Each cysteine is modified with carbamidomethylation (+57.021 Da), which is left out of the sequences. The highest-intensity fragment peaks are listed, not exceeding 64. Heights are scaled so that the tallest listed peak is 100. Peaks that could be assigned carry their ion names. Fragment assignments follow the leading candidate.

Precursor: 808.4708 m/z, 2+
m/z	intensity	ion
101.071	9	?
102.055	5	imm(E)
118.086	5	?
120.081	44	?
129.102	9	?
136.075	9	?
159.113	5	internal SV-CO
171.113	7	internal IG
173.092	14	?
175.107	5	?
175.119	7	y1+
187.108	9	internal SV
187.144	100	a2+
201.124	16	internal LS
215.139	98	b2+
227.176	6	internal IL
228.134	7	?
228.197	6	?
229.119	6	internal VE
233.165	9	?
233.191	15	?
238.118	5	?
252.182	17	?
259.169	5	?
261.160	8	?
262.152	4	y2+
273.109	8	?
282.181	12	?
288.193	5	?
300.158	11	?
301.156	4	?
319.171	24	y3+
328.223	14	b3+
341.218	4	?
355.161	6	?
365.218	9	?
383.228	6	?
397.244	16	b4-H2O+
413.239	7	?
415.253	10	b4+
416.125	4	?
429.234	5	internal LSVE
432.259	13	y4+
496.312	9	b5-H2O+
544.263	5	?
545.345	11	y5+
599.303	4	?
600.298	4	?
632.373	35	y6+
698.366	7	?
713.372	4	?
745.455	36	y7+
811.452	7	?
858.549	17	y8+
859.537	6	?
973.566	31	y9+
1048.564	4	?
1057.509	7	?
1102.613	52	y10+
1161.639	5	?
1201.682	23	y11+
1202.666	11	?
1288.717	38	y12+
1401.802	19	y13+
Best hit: TILSVEDILSLIGSR (secure)
Modified residues: none
Calculated monoisotopic mass: 1614.9192 Da
Error: +4.8 ppm
Matched intensity: 67%
Cleavages seen: 13 of 14
From protein: glycerate dehydrogenase (AXG93_3384s1960, A0A176WGK2)
Taxon: Marchantia polymorpha
Stretches of unproven order: T1-I2

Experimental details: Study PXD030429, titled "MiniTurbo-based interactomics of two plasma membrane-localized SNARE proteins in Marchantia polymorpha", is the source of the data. The sample originates from Marchantia polymorpha. The digesting enzyme was trypsin. Mass spectrometer Q Exactive, fragmentation HCD.